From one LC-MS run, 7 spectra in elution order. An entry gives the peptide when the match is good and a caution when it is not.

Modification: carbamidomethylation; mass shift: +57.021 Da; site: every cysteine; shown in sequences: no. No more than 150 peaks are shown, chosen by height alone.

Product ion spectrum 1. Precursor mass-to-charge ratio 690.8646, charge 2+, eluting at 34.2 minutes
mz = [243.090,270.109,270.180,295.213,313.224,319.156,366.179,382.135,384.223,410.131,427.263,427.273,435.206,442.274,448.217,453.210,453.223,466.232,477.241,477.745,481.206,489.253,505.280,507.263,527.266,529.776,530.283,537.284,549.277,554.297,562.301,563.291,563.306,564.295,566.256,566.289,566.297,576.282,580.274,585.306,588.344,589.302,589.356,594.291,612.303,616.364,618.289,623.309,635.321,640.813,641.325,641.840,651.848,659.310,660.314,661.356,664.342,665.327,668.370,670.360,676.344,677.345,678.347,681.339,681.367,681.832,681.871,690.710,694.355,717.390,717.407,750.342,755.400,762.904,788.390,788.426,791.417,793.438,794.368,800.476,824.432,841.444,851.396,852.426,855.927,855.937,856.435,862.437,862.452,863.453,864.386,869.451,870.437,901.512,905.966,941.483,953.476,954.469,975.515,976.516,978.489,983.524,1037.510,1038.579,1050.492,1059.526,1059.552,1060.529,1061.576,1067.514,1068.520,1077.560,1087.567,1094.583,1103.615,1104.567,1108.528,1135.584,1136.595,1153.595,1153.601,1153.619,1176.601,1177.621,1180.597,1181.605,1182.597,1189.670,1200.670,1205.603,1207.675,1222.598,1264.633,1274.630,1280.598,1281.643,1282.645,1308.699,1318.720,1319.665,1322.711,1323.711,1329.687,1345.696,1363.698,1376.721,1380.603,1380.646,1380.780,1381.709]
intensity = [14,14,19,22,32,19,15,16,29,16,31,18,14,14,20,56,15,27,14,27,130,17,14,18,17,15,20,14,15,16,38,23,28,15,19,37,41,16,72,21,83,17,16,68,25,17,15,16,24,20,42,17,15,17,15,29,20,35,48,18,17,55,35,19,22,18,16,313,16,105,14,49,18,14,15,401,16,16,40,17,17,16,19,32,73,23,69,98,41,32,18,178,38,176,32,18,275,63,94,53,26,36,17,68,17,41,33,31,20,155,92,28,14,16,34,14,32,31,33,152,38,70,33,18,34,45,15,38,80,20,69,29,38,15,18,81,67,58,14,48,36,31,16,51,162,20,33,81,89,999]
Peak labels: 319.156 -> y3; 466.232 -> y4; 580.274 -> y5; 953.476 -> y8; 477.241 -> y8(2+); 1067.514 -> y9; 1180.597 -> y10; 1308.699 -> y11; 313.224 -> b3; 427.263 -> b4; 800.476 -> b7; 1061.576 -> b9; 1176.601 -> b10; 448.217 -> y4-H2O; 1050.492 -> y9-NH3; 295.213 -> b3-H2O; 670.360 -> b6-NH3; 681.367 -> precursor-H2O(2+); 477.745 -> y8(2+) 13C; 681.871 -> precursor-H2O(2+) 13C; 1068.520 -> y9 13C; 1181.605 -> y10 13C
Proposed peptide: AKLNPYLNFDGK selected as M+1
Confidence: 0.80

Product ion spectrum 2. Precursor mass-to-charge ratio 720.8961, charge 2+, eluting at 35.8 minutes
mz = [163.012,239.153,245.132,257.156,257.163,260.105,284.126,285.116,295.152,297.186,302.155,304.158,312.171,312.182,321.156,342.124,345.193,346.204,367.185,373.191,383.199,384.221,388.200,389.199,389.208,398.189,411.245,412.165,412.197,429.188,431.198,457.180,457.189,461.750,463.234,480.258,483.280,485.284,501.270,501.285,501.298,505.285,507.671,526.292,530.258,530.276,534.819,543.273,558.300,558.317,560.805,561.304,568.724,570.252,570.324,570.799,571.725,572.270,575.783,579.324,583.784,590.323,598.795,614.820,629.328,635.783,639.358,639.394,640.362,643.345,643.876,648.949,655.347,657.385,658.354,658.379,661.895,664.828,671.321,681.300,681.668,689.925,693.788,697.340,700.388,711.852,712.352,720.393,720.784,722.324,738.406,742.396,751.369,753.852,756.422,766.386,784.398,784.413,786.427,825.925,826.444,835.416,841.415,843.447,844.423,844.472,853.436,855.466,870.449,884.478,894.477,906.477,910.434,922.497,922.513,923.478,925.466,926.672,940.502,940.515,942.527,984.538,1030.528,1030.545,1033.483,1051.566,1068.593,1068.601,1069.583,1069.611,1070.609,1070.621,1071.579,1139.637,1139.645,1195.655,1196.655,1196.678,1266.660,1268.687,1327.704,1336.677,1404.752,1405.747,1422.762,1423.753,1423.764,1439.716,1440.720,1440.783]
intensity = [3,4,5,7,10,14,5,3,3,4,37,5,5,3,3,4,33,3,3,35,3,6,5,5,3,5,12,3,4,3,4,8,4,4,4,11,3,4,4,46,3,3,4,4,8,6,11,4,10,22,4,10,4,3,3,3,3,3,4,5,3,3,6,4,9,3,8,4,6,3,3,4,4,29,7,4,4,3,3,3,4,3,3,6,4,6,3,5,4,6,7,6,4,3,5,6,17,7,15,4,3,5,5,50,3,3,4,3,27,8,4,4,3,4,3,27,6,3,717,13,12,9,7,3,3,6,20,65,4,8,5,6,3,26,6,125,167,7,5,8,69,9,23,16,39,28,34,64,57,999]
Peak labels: 312.182 -> y2; 411.245 -> y3; 558.317 -> y4; 657.385 -> y5; 786.427 -> y6; 843.447 -> y7; 940.502 -> y8; 1068.593 -> y9; 1139.637 -> y10; 570.324 -> y10(2+); 1196.655 -> y11; 1327.704 -> y12; 245.132 -> b2; 302.155 -> b3; 373.191 -> b4; 501.285 -> b5; 784.398 -> b8; 1030.545 -> b10; 1266.660 -> b12; 295.152 -> y2-NH3; 922.497 -> y8-H2O; 923.478 -> y8-NH3; 461.750 -> y8-H2O(2+); 1051.566 -> y9-NH3; 526.292 -> y9-NH3(2+); 590.323 -> y11-NH3(2+); 655.347 -> y12-H2O(2+); 483.280 -> b5-H2O; 766.386 -> b8-H2O; 345.193 -> a4; 1440.783 -> precursor; 257.163 -> internal-GAK; 260.105 -> internal-MGA; 284.126 -> internal-PGE; 388.200 -> internal-MGAK; 530.258 -> internal-PGEVF; 629.328 -> internal-PGEVFV
Proposed peptide: LMGAKPGEVFVHR
Confidence: 0.99
Calculated monoisotopic mass: 1439.7707 Da | Matched intensity: 71% | Bonds covered: 12 of 12 | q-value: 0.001 | Termini: one end was not made by the enzyme

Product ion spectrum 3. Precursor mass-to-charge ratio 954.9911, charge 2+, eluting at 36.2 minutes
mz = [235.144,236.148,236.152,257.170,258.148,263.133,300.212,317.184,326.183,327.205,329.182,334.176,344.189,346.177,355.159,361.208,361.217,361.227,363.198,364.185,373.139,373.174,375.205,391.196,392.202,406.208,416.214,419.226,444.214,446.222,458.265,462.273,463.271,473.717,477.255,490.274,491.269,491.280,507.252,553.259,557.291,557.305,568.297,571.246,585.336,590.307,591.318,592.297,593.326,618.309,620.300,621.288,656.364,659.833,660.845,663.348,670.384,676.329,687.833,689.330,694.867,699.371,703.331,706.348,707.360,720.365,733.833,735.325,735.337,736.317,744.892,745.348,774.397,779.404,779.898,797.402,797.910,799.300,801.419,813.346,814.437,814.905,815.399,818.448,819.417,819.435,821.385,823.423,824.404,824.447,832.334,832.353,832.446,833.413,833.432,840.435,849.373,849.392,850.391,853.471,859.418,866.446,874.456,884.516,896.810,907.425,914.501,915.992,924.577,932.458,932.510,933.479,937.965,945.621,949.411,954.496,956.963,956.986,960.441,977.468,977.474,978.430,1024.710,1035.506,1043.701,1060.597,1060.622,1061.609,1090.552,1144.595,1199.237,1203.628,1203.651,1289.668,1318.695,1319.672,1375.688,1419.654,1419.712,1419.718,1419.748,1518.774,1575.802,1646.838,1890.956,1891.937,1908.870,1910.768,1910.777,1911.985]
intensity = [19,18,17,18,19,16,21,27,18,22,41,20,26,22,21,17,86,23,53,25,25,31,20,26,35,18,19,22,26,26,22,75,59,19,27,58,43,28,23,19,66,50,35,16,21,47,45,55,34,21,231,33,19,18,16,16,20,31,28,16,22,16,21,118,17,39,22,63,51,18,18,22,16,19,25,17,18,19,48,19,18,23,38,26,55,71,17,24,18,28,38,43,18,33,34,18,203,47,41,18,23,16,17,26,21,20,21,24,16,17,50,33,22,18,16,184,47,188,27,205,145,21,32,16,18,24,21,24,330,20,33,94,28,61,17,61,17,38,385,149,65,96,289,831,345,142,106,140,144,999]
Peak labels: 361.217 -> y3; 620.300 -> y6; 735.325 -> y7; 849.373 -> y8; 977.468 -> y9; 1090.552 -> y10; 1203.628 -> y11; 659.833 -> y12(2+); 1419.712 -> y13; 1518.774 -> y14; 1575.802 -> y15; 1646.838 -> y16; 334.176 -> b3; 391.196 -> b4; 490.274 -> b5; 591.318 -> b6; 706.348 -> b7; 819.417 -> b8; 932.510 -> b9; 1060.597 -> b10; 1289.668 -> b12; 344.189 -> y3-NH3; 832.334 -> y8-NH3; 960.441 -> y9-NH3; 593.326 -> y11-H2O(2+); 779.404 -> y15-H2O(2+); 779.898 -> y15-NH3(2+); 814.905 -> y16-H2O(2+); 815.399 -> y16-NH3(2+); 801.419 -> b8-H2O; 914.501 -> b9-H2O; 859.418 -> b17-NH3(2+); 235.144 -> a2; 462.273 -> a5; 258.148 -> internal-GVT; 327.205 -> internal-VAGV; 329.182 -> internal-AGVT; 373.174 -> internal-GVTD; 491.280 -> b5 13C; 1061.609 -> b10 13C
Proposed peptide: YVAGVTDIIKNN(deam)SGDSVR
Confidence: 0.98
Calculated monoisotopic mass: 1907.9589 Da | Matched intensity: 43% | Bonds covered: 12 of 17 | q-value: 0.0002

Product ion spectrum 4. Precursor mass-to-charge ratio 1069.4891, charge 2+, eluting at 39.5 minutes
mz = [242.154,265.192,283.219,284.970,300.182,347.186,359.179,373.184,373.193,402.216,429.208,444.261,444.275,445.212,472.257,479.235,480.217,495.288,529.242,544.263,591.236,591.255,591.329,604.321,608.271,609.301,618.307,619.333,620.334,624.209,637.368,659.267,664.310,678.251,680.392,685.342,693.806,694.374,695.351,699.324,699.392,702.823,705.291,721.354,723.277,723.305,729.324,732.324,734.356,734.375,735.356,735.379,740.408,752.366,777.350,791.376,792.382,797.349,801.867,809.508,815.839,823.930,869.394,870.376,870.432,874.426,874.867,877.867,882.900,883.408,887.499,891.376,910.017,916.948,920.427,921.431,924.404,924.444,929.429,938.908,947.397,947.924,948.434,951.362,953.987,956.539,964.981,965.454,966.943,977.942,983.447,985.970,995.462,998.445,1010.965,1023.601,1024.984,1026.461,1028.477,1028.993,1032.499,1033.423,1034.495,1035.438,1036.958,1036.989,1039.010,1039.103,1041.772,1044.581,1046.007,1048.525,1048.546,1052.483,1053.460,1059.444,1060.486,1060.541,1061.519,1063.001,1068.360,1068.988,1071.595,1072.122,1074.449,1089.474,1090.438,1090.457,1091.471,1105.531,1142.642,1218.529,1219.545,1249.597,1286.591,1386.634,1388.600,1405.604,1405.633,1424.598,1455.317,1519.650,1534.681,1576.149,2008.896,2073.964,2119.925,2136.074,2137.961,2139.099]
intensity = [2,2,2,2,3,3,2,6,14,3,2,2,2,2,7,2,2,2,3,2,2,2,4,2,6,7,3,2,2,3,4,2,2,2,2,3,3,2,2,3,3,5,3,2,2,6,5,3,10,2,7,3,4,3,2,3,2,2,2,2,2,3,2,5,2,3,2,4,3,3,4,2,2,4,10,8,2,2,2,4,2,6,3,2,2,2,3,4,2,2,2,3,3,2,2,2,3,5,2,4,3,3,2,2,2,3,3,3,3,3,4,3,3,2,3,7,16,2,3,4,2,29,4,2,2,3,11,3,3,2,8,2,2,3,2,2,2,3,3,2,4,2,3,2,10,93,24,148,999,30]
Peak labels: 479.235 -> y4; 608.271 -> y5; 723.305 -> y6; 870.376 -> y7; 1033.423 -> y8; 1090.438 -> y9; 1218.529 -> y10; 1519.650 -> y13; 373.193 -> b3; 472.257 -> b4; 619.333 -> b5; 734.356 -> b6; 791.376 -> b7; 920.427 -> b8; 1048.525 -> b9; 1105.531 -> b10; 591.236 -> y5-NH3; 705.291 -> y6-H2O; 693.806 -> y12-H2O(2+); 874.867 -> y15-NH3(2+); 938.908 -> y16-NH3(2+); 995.462 -> y17-NH3(2+); 544.263 -> b10-H2O(2+); 699.324 -> b12-H2O(2+); 444.261 -> a4; 591.329 -> a5; 1060.486 -> precursor-H2O(2+); 2137.961 -> precursor; 735.356 -> b6 13C; 792.382 -> b7 13C; 921.431 -> b8 13C
Proposed peptide: MIQVFDGEKGYFDQ(deam)M(ox)GQK
Confidence: 0.25
Alternatives: MIQVFDGEKGYFDQM(ox)GQ(deam)K, probability 0.25; MIQVFDGEKGYFDQM(ox)GQK selected as M+1, probability 0.10

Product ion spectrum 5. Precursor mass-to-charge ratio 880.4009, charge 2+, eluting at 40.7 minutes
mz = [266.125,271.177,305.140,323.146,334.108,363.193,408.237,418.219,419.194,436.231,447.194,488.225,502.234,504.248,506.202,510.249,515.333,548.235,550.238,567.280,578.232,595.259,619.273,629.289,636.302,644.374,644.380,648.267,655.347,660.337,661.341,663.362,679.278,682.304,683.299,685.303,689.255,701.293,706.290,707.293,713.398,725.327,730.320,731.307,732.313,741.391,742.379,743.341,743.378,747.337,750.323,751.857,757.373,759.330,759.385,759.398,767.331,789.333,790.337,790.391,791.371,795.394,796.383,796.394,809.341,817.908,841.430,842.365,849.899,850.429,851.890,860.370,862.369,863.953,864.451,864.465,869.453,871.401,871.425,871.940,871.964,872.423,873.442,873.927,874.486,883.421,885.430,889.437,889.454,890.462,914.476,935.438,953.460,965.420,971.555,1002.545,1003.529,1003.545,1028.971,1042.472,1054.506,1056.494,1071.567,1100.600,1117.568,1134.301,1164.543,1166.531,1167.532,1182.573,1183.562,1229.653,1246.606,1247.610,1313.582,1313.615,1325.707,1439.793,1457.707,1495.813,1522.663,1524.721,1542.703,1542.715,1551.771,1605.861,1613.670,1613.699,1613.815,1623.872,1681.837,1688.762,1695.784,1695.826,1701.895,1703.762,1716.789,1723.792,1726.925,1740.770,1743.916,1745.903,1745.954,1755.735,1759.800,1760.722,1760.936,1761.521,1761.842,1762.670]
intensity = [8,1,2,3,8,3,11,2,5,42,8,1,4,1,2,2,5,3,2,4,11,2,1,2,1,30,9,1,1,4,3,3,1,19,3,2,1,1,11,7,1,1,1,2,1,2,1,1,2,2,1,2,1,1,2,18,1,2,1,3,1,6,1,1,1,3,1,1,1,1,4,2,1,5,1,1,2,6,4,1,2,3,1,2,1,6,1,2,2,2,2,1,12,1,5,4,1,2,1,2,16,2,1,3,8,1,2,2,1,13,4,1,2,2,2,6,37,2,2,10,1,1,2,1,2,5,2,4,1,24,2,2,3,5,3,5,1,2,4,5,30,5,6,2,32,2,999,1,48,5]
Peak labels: 567.280 -> y5; 682.304 -> y6; 795.394 -> y7; 953.460 -> y9; 1054.506 -> y10; 1182.573 -> y11; 1688.762 -> y15; 578.232 -> b5; 706.290 -> b6; 1613.699 -> b15; 743.341 -> b7-CH4SO; 789.333 -> b7-H2O; 860.370 -> b8-H2O; 550.238 -> a5; 871.401 -> precursor-H2O(2+); 1759.800 -> precursor; 707.293 -> b6 13C; 790.337 -> b7-H2O 13C; 796.394 -> y7 13C
Proposed peptide: AMDLM(ox)QTASLN(deam)GFDTK
Confidence: 0.60
Alternatives: AM(ox)DLMQTASLN(deam)GFDTK, probability 0.25

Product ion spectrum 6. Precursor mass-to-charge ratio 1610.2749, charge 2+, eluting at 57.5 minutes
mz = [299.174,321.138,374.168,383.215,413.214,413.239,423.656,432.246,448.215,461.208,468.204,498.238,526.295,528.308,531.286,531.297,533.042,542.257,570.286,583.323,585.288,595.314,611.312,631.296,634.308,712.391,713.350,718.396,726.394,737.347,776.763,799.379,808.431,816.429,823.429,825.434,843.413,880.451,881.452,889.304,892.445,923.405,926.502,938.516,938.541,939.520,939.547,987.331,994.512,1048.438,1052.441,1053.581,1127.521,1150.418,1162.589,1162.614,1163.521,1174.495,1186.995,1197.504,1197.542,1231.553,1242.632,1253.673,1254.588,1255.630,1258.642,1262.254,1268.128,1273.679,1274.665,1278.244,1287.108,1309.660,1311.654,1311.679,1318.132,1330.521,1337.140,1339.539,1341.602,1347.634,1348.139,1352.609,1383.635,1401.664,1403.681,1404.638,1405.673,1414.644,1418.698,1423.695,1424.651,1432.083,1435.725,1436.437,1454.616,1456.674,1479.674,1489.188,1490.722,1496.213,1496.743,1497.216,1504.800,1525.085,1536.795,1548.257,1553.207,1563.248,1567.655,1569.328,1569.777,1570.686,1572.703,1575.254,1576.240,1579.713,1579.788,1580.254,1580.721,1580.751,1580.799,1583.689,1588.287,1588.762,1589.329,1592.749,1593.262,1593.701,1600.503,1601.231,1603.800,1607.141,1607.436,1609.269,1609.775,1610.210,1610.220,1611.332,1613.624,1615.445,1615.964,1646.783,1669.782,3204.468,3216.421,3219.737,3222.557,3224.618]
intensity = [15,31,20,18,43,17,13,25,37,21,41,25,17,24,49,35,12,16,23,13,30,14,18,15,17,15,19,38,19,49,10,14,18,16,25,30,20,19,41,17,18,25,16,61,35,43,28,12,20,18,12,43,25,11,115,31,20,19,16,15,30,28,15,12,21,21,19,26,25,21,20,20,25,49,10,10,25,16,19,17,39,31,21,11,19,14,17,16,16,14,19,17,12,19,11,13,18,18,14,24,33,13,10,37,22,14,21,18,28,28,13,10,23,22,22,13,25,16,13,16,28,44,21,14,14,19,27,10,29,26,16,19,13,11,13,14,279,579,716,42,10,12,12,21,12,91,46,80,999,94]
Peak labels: 531.286 -> y4; 880.451 -> y7; 994.512 -> y8; 1162.589 -> y10; 1309.660 -> y11; 1423.695 -> y12; 1254.588 -> y22(2+); 1347.634 -> y24(2+); 413.214 -> b4; 526.295 -> b5; 583.323 -> b6; 825.434 -> b8; 938.541 -> b9; 1405.673 -> y12-H2O; 808.431 -> b8-NH3; 1255.630 -> b12-H2O; 1418.698 -> b13-H2O; 1601.231 -> precursor-H2O(2+); 939.547 -> b9 13C; 1348.139 -> y24(2+) 13C
Proposed peptide: VQNALGEIIN(deam)GYYDSGTNFPANYSVDIQR
Confidence: 0.80
Alternatives: VQNALGEIINGYYDSGTNFPANYSVDIQR selected as M+1, probability 0.10

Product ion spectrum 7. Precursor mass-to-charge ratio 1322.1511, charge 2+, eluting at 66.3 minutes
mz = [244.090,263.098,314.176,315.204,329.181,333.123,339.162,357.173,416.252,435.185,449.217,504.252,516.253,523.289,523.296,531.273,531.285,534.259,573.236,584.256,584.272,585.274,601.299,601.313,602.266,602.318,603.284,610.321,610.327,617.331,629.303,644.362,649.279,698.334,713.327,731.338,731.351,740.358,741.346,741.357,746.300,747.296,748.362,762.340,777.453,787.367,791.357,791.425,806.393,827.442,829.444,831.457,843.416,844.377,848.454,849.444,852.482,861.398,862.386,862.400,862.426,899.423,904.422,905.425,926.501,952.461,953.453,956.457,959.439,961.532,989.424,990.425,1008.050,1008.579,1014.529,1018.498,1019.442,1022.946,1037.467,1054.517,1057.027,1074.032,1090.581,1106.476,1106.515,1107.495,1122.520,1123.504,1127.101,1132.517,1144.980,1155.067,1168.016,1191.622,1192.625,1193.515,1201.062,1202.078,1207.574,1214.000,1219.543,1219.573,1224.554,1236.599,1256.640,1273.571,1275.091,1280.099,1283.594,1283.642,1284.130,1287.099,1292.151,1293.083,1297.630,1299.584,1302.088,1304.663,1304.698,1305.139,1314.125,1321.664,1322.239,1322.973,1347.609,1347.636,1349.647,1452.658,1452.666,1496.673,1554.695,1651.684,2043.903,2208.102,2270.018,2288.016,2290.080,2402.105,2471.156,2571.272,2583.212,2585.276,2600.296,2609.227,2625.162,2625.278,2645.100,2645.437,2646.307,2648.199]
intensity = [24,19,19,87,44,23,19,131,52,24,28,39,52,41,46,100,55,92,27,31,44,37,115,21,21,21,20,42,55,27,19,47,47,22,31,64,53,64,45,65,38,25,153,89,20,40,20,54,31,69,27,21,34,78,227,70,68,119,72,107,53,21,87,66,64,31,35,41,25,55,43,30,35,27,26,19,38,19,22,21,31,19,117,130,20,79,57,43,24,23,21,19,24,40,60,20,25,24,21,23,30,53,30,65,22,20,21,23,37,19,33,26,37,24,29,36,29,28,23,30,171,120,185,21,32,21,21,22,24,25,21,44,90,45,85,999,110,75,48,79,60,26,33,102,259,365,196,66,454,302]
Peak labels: 315.204 -> y3; 416.252 -> y4; 531.273 -> y5; 644.362 -> y6; 791.425 -> y7; 848.454 -> y8; 961.532 -> y9; 1090.581 -> y10; 1191.622 -> y11; 1304.698 -> y12; 2471.156 -> y22; 435.185 -> b4; 534.259 -> b5; 649.279 -> b6; 862.386 -> b8; 1123.504 -> b10; 1224.554 -> b11; 1452.658 -> b13; 516.253 -> b5-H2O; 746.300 -> b7-NH3; 844.377 -> b8-H2O; 1106.476 -> b10-NH3
Proposed peptide: ATFDVN(deam)NVNFTDLTELGFLDTPAK
Confidence: 0.85
Alternatives: ATFDVNN(deam)VNFTDLTELGFLDTPAK, probability 0.05
Calculated monoisotopic mass: 2642.2752 Da | Matched intensity: 16% | Bonds covered: 17 of 23

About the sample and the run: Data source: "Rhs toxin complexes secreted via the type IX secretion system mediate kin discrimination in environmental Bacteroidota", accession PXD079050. The biological source of the sample is Chryseobacterium nematophagum. Conditions of this sample: material: culture supernatant (secreted proteins); time: overnight culture; extract: TCA precipitation. The enzyme used for digestion was trypsin. Mass spectrometer: timsTOF HT.